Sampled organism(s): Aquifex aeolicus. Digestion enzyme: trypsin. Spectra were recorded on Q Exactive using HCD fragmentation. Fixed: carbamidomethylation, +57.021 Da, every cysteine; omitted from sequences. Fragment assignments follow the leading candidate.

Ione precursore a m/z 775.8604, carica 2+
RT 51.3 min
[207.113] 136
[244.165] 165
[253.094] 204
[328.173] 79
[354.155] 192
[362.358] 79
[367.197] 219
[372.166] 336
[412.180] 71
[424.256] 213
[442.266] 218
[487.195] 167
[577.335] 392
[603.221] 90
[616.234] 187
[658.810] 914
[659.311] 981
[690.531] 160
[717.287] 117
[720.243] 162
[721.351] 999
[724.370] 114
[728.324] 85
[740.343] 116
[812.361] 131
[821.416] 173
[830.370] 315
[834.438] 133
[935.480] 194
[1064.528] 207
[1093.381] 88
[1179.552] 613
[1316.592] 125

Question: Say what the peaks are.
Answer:
ion	m/z
y3 +GYK	367.197
y6 +PQE	721.351
y7 +L	834.438
y8 +T	935.480
y9 +E	1064.528
y10 +D	1179.552
y11 +H	1316.592
y11++	658.810
y12++ +Y	740.343
b3 +AYH	372.166
b4 +D	487.195
b5 +E	616.234
b6 +T	717.287
b7 +L	830.370
b3-H2O	354.155
b7-H2O	812.361
a2	207.113
internal HD	253.094
internal PQEG	412.180
y11++ iso1	659.311

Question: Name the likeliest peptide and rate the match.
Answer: AYHDETLPQEGYK
Confidence: almost certain, 99%
Competing matches: n/a

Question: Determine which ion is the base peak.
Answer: mz=721.351; ion=y6; description=the last 6 residues (PQEGYK), charge 1+